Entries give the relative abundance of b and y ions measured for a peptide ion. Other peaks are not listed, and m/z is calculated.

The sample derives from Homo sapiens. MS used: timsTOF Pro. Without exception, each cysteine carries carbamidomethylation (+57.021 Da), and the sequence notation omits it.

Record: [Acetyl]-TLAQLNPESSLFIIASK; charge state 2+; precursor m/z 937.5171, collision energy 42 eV
<234.1448, 48> "y2"
<257.1496, 38> "b2"
<305.1819, 29> "y3"
<328.1867, 28> "b3"
<418.2660, 53> "y4"
<456.2453, 100> "b4"
<531.3501, 46> "y5"
<569.3293, 85> "b5"
<678.4185, 21> "y6"
<683.3723, 59> "b6"
<791.5026, 20> "y7"
<878.5346, 21> "y8"
<909.4677, 4> "b8"
<965.5666, 12> "y9"
<996.4996, 9> "b9"
<1094.6093, 11> "y10"
<1191.6620, 39> "y11"
<1196.6157, 21> "b11"
<1305.7048, 22> "y12"
<1418.7889, 31> "y13"
<1456.7682, 15> "b13"
<1569.8523, 5> "b14"

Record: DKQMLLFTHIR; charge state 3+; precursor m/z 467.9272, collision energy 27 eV
<244.1292, 25> "b2"
<263.6584, 17> "y4²⁺"
<288.2030, 35> "y2"
<337.1927, 15> "y5²⁺"
<372.1878, 12> "b3"
<393.7347, 18> "y6²⁺"
<425.2619, 27> "y3"
<450.2767, 18> "y7²⁺"
<503.2282, 40> "b4"
<515.7969, 14> "y8²⁺"
<526.3096, 54> "y4"
<616.3123, 24> "b5"
<673.3780, 100> "y5"
<729.3964, 17> "b6"
<786.4621, 31> "y6"
<876.4648, 14> "b7"
<899.5461, 13> "y7"

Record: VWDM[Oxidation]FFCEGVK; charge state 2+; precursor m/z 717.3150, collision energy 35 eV
<286.1550, 100> "b2"
<303.2027, 75> "y3"
<401.1819, 65> "b3"
<432.2453, 35> "y4"
<548.2173, 23> "b4"
<592.2759, 45> "y5"
<695.2858, 30> "b5"
<739.3444, 59> "y6"
<842.3542, 77> "b6"
<886.4128, 48> "y7"
<1033.4481, 28> "y8"
<1148.4751, 45> "y9"
<1188.4489, 59> "b9"

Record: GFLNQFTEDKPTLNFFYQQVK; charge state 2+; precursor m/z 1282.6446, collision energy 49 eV
<374.2398, 75> "y3"
<432.2242, 100> "b4"
<665.3617, 14> "y5"
<707.3511, 28> "b6"
<808.3988, 80> "b7"
<812.4301, 35> "y6"
<1052.4684, 59> "b9"
<1073.5415, 69> "y8"
<1180.5634, 15> "b10"
<1277.6161, 65> "b11"

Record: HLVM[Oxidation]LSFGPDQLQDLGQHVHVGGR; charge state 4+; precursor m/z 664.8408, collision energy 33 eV
<289.1619, 65> "y3"
<350.2187, 44> "b3"
<381.2119, 48> "y7²⁺"
<451.2336, 47> "b8²⁺"
<497.2541, 32> "b4"
<525.2892, 40> "y5"
<530.2939, 7> "y10²⁺"
<587.8074, 45> "y11²⁺"
<624.3576, 9> "y6"
<651.8367, 16> "y12²⁺"
<708.3787, 65> "y13²⁺"
<761.4165, 9> "y7"
<772.4080, 30> "y14²⁺"
<878.4479, 100> "y16²⁺"
<889.4751, 41> "y8"
<901.4600, 16> "b8"
<980.4929, 41> "y18²⁺"
<1059.5807, 11> "y10"

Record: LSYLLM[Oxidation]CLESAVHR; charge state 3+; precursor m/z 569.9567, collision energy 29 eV
<312.1779, 21> "y2"
<364.1867, 26> "b3"
<411.2463, 34> "y3"
<477.2708, 23> "b4"
<482.2834, 31> "y4"
<486.2400, 38> "y8²⁺"
<559.7577, 29> "y9²⁺"
<569.3154, 97> "y5"
<590.3548, 19> "b5"
<616.2997, 20> "y10²⁺"
<672.8417, 29> "y11²⁺"
<698.3580, 100> "y6"
<737.3902, 33> "b6"
<754.3734, 36> "y12²⁺"
<797.8895, 38> "y13²⁺"
<811.4421, 31> "y7"
<897.4209, 6> "b7"
<971.4727, 45> "y8"
<1118.5082, 39> "y9"
<1231.5922, 5> "y10"

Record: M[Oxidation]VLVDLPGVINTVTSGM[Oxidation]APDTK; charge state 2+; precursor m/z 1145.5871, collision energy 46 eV
<247.1111, 58> "b2"
<360.1952, 67> "b3"
<459.2636, 82> "b4"
<460.2402, 89> "y4"
<574.2905, 77> "b5"
<687.3746, 100> "b6"
<735.3342, 31> "y7"
<822.3662, 32> "y8"
<923.4139, 43> "y9"
<940.5172, 45> "b9"
<1022.4823, 61> "y10"
<1123.5299, 62> "y11"
<1237.5729, 79> "y12"
<1350.6570, 13> "y13"
<1603.7996, 75> "y16"

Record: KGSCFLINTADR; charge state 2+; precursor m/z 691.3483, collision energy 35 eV
<273.1557, 80> "b3"
<290.1459, 97> "y2"
<433.1864, 87> "b4"
<462.2307, 28> "y4"
<576.2736, 100> "y5"
<580.2548, 43> "b5"
<689.3577, 68> "y6"
<693.3389, 13> "b6"
<802.4418, 63> "y7"
<806.4229, 71> "b7"
<949.5101, 71> "y8"
<1109.5408, 80> "y9"
<1207.5776, 39> "b11"
<1253.5942, 69> "y11"

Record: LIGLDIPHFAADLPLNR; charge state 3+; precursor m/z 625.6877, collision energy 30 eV
<284.1969, 74> "b3"
<499.2987, 100> "y4"
<612.3828, 60> "y5"
<625.8356, 86> "y11²⁺"
<682.3777, 79> "y12²⁺"
<739.8912, 56> "y13²⁺"
<798.4468, 60> "y7"
<824.9439, 57> "y15²⁺"
<869.4839, 52> "y8"
<881.4860, 86> "y16²⁺"
<1016.5524, 31> "y9"
<1250.6641, 31> "y11"

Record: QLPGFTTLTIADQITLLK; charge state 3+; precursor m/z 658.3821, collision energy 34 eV
<260.1969, 87> "y2"
<396.2242, 55> "b4"
<474.3286, 56> "y4"
<543.2925, 44> "b5"
<587.4127, 91> "y5"
<644.3402, 55> "b6"
<715.4713, 38> "y6"
<830.4982, 96> "y7"
<858.4720, 94> "b8"
<901.5353, 100> "y8"
<959.5197, 41> "b9"
<1014.6194, 51> "y9"
<1115.6670, 29> "y10"

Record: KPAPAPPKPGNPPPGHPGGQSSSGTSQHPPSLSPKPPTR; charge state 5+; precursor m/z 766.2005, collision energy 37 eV
<297.1921, 70> "b3"
<470.2722, 41> "y4"
<528.3035, 100> "b11²⁺"
<540.3140, 88> "y10²⁺"
<588.8404, 78> "y11²⁺"
<695.4199, 52> "y6"
<721.3992, 75> "y13²⁺"
<770.9228, 48> "b16²⁺"
<782.4519, 63> "y7"
<787.4825, 86> "b8"
<887.4658, 44> "y17²⁺"
<974.4978, 60> "y19²⁺"
<1027.5320, 63> "b22²⁺"
<1055.5996, 60> "b11"
<1079.6207, 36> "y10"
<1144.0750, 52> "y23²⁺"
<1176.6736, 64> "y11"

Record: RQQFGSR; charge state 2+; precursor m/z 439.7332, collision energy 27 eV
<262.1510, 28> "y2"
<319.1725, 27> "y3"
<413.2256, 23> "b3"
<560.2939, 27> "b4"
<594.2994, 44> "y5"
<617.3154, 100> "b5"
<704.3475, 44> "b6"
<722.3580, 57> "y6"

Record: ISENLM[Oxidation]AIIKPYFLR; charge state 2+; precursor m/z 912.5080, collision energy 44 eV
<288.2030, 17> "y2"
<330.1660, 26> "b3"
<435.2714, 27> "y3"
<444.2089, 40> "b4"
<557.2930, 31> "b5"
<598.3348, 37> "y4"
<695.3875, 100> "y5"
<704.3284, 18> "b6"
<775.3655, 29> "b7"
<823.4825, 52> "y6"
<888.4495, 39> "b8"
<936.5665, 30> "y7"
<1001.5336, 12> "b9"
<1049.6506, 23> "y8"
<1120.6877, 34> "y9"
<1129.6285, 18> "b10"
<1267.7231, 11> "y10"
<1380.8073, 16> "y11"

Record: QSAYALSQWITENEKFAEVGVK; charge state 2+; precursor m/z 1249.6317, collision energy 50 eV
<634.3195, 49> "b6"
<1006.5568, 38> "y9"
<1120.5997, 18> "y10"
<1249.6212, 41> "b11"
<1249.6423, 100> "y11"